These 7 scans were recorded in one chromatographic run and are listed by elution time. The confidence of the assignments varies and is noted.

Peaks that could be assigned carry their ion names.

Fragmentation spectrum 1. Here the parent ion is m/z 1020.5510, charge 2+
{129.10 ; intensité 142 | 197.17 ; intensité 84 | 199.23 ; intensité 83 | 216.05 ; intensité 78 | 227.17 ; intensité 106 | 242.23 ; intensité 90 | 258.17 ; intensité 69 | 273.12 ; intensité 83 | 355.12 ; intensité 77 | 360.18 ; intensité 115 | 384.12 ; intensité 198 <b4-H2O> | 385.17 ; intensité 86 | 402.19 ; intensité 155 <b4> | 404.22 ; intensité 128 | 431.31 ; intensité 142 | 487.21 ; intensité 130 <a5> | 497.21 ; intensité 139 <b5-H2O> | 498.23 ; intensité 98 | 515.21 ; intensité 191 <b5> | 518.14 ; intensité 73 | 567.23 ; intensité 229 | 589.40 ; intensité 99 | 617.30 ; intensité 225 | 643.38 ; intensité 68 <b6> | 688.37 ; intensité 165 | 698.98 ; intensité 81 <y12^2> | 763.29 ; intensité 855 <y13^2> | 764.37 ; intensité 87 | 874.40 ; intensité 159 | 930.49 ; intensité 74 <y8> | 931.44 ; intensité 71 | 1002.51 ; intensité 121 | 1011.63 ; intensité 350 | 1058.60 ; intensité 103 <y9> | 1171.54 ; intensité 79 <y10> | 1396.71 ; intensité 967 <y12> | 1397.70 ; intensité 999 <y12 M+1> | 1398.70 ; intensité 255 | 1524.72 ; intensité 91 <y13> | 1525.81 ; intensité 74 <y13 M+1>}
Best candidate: EGSQLKPQIQSVQQAIER isolated at M+1
Posterior probability: 90%
Explained intensity: 57%

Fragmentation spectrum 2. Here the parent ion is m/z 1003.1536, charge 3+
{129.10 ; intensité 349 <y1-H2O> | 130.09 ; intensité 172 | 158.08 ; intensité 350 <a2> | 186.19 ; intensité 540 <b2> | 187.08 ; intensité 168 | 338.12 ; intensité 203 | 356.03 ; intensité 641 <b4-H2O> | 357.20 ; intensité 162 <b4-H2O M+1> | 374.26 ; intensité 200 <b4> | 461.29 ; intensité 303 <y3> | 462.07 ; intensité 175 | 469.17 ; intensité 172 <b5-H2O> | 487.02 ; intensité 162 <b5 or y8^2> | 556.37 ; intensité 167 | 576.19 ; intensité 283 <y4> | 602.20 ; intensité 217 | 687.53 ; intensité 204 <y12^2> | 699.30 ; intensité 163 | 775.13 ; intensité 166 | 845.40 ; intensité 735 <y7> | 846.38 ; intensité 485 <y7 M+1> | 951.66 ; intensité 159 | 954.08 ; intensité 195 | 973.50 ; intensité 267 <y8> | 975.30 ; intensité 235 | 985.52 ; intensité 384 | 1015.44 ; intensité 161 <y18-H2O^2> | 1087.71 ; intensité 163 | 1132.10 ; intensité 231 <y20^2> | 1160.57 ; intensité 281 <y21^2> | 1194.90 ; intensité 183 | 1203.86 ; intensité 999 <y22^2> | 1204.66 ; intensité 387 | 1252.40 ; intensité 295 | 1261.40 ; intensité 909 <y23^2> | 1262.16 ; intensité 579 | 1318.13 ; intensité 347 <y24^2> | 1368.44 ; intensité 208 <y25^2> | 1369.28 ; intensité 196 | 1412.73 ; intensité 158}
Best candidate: NASTINSGSQQ(+0.98)QAQSMSSIIKPGDDWKK
Posterior probability: 20%
Runners-up: NASTINSGSQ(+0.98)QQAQSMSSIIKPGDDWKK (prob. 20%); NASTINSGSQQQAQ(+0.98)SMSSIIKPGDDWKK (prob. 20%); NASTINSGSQQQ(+0.98)AQSMSSIIKPGDDWKK (prob. 20%); something else (prob. 20%)

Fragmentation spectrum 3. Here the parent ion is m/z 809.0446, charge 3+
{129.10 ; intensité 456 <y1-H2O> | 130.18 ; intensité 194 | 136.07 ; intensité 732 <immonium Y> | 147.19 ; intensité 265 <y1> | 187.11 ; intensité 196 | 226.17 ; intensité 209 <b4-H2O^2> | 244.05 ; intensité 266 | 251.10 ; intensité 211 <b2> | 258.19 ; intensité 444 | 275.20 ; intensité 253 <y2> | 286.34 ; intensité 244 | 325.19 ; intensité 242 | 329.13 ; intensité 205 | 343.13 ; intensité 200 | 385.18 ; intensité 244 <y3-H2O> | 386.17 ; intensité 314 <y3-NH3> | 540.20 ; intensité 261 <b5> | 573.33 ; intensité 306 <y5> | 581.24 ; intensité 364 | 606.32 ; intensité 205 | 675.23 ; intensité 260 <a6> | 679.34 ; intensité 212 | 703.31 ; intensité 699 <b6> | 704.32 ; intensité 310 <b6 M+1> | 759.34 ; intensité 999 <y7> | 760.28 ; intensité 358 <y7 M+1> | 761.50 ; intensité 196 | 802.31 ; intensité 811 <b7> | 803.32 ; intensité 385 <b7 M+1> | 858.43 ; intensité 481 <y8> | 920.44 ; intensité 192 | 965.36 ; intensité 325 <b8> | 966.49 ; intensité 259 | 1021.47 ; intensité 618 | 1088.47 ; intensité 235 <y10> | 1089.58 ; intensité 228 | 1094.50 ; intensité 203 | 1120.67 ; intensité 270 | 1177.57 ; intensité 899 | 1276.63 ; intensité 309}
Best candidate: HLDCAYVYQNETEVGEGIQQK isolated at M+1
Posterior probability: 98%
Explained intensity: 58%

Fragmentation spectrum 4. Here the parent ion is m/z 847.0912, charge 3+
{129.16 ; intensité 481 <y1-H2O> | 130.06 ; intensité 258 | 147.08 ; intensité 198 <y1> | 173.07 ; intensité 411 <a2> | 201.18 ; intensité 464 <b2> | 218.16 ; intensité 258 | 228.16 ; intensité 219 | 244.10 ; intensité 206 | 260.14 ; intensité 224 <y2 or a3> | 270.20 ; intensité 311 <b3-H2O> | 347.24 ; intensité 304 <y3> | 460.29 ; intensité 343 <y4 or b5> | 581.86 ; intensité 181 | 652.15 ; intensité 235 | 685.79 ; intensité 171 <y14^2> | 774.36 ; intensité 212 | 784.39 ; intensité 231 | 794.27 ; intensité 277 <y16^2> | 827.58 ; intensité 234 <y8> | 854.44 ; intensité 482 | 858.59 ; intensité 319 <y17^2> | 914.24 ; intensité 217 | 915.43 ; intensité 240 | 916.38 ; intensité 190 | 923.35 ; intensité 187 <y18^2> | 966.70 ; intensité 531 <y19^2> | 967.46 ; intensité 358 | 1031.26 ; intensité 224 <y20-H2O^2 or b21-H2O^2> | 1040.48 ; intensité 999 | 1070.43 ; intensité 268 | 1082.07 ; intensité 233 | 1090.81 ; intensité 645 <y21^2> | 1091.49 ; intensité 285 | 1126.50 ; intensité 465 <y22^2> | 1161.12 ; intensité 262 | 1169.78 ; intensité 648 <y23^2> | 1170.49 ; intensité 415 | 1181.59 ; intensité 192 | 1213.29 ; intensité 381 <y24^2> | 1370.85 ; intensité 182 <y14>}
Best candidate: LSSATFSEETDGDKGVSPQAALSLK isolated at M+1
Posterior probability: 99%
Explained intensity: 54%

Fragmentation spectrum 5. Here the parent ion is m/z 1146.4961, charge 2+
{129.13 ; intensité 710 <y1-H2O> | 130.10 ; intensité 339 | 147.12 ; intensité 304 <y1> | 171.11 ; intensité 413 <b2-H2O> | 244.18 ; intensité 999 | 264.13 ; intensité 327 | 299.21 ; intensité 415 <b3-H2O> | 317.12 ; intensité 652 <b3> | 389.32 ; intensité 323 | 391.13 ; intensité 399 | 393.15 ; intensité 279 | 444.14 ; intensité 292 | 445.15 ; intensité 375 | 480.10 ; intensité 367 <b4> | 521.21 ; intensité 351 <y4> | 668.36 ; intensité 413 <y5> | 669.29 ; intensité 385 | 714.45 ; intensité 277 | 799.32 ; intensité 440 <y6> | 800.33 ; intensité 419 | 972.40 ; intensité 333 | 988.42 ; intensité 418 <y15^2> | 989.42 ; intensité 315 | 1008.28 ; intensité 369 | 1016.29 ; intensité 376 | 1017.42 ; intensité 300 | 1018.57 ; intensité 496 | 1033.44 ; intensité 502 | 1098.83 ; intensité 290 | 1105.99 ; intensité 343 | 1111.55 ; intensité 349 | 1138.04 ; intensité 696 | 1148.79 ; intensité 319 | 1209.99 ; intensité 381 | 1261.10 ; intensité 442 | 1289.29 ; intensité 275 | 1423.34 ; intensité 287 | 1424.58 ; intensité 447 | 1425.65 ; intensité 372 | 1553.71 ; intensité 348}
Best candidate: STQYMKEYQDAFMFNEMK isolated at M+1
Posterior probability: 75%
Runners-up: STQYMKEYQ(+0.98)DAFMFNEMK (prob. 10%)

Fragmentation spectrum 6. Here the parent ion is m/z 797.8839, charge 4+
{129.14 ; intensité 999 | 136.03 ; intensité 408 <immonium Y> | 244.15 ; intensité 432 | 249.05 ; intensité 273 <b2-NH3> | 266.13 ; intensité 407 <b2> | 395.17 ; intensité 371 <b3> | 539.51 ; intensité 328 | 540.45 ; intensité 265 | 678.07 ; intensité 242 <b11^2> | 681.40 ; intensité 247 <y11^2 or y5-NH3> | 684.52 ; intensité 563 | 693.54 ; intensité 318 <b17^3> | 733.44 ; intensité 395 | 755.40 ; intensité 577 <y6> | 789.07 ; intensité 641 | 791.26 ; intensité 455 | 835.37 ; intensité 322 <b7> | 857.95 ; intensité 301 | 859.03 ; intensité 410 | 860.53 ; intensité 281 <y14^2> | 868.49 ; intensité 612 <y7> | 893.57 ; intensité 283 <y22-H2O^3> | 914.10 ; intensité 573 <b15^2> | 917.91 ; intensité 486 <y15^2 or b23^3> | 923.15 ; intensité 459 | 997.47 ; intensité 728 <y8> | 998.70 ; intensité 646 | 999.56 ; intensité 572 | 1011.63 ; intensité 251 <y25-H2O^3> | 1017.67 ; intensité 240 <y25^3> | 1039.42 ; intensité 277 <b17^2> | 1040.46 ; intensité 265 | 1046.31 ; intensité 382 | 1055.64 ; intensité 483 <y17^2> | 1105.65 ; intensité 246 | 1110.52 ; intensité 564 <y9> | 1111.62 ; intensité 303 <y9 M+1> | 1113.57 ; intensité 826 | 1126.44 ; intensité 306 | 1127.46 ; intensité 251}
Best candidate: HQEPETLKDLYNQDDNHLELGNFYVR isolated at M+1
Posterior probability: 95%
Explained intensity: 49%

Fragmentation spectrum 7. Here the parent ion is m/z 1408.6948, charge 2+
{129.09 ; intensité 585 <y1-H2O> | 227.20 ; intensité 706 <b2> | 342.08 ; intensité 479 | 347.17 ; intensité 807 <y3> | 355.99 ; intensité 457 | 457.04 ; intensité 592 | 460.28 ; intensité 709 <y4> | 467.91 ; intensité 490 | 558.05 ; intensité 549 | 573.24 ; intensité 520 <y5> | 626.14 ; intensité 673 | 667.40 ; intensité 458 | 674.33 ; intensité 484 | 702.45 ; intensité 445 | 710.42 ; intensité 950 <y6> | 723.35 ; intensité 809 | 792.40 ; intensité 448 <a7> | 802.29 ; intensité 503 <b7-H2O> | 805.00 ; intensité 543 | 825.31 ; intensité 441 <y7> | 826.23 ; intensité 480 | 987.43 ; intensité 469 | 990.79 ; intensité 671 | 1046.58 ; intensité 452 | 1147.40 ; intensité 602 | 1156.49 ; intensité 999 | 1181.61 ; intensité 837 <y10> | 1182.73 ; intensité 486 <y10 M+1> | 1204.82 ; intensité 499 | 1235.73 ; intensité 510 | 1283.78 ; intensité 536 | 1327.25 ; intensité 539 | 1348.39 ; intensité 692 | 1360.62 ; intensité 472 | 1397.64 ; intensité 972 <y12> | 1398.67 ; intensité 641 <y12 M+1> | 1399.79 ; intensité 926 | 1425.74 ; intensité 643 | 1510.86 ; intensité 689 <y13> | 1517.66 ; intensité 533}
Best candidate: LLETESFQNNEIDTGWLDHLIAEK isolated at M+1
Posterior probability: 90%
Explained intensity: 38%

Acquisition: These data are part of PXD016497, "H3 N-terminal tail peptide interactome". The sample under study is from Xenopus laevis. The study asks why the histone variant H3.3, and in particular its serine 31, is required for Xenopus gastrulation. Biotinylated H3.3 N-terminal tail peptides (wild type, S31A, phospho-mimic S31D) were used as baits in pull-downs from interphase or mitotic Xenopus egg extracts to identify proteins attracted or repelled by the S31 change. Sample details: material: egg extract; extract: biotinylated H3.3 N-terminal tail peptide pull-down, streptavidin beads. Protease for the digest: trypsin. Fragmentation: HCD; instrument: Orbitrap Fusion. Low-resolution MS/MS; allow 0.5 m/z on fragment masses.